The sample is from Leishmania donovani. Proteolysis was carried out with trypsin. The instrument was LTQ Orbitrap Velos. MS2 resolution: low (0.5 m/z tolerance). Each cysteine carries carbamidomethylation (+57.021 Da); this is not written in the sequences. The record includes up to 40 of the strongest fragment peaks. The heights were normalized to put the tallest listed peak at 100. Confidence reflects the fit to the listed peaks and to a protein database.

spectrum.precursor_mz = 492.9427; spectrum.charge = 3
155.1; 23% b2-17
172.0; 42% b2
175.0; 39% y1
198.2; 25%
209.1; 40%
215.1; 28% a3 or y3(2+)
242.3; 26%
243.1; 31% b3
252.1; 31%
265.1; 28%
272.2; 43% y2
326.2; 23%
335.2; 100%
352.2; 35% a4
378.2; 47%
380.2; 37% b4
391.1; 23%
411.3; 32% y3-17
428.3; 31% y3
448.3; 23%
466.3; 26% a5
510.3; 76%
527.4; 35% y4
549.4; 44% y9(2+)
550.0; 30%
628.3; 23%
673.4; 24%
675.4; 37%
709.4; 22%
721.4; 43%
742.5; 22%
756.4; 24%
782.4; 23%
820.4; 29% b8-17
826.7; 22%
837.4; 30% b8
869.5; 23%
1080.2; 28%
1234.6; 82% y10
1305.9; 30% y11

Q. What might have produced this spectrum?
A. GNAHNTLEIVRPR 99%

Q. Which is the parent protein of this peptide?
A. Prolyl endopeptidase (CGC21_36940, A0A3Q8IGZ3), residues 285 to 297 (other genes whose proteins hold it: 2).

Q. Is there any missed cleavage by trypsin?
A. Missed cleavages: none.

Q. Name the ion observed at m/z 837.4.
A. m/z 837.4 is labelled b8, which refers to the first 8 residues (GNAHNTLE), charge 1+.